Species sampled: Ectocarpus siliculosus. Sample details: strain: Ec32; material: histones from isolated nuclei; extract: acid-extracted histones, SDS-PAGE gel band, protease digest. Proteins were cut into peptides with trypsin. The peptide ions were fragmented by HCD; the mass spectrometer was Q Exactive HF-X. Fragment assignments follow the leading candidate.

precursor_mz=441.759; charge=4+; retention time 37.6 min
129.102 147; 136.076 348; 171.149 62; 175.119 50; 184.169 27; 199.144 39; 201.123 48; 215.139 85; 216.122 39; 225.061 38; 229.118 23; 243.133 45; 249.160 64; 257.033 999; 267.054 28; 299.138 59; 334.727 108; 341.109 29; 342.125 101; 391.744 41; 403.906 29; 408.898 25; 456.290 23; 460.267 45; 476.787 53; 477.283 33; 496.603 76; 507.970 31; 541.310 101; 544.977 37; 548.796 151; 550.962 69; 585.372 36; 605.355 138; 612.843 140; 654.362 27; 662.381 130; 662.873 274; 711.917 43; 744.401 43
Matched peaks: y1 175.119, a2 215.139, b2 243.133, y12^3+ 408.898, y4 456.290, y15^3+ 507.970, y11^2+ 548.796, y12^2+ 612.843, y13^2+ 662.381, y14^2+ 711.917
First choice: LEVVVKGSGPGREPAIR (0.90)
Modifications: none
Share of listed intensity explained: 19%
Backbone bonds with an ion: 7 of 16
Taxon: Ectocarpus siliculosus
Neutral mass: 1763.007 Da